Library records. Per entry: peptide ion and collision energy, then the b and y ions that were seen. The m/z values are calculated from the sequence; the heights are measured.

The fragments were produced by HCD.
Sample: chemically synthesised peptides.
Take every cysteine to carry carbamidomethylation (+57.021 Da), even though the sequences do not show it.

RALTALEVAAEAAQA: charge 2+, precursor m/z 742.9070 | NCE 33
-----
(218.11,280) y2
(289.15,100) y3
(341.23,20) b3
(360.19,30) y4
(378.22,120) b7²⁺
(427.76,570) b8²⁺
(442.28,10) b4
(463.28,1000) b9²⁺
(489.23,10) y5
(498.80,530) b10²⁺
(513.31,40) b5
(563.32,270) b11²⁺
(598.84,50) b12²⁺
(626.40,90) b6
(755.44,360) b7
(854.51,280) b8
(925.55,300) b9
(996.58,210) b10
(1125.63,260) b11
(1196.66,190) b12
(1267.70,270) b13
-----

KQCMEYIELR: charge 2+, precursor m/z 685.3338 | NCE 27
-----
(175.12,130) y1
(257.16,120) b2
(288.20,460) y2
(417.19,50) b3
(417.25,150) y3
(530.33,120) y4
(548.23,40) b4
(621.29,200) y9²⁺
(693.39,260) y5
(822.44,220) y6
(840.34,40) b6
(953.48,330) y7
(1082.46,210) b8
(1113.51,1000) y8
(1195.55,30) b9
(1241.57,480) y9
-----

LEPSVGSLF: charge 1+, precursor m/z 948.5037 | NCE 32
-----
(166.09,20) y1
(243.13,210) b2
(279.17,60) y2
(340.19,30) b3
(366.20,30) y3
(423.22,40) y4
(427.22,30) b4
(522.29,110) y5
(526.29,70) b5
(583.31,50) b6
(609.32,30) y6
(670.34,150) b7
(706.38,1000) y7
(783.42,200) b8
-----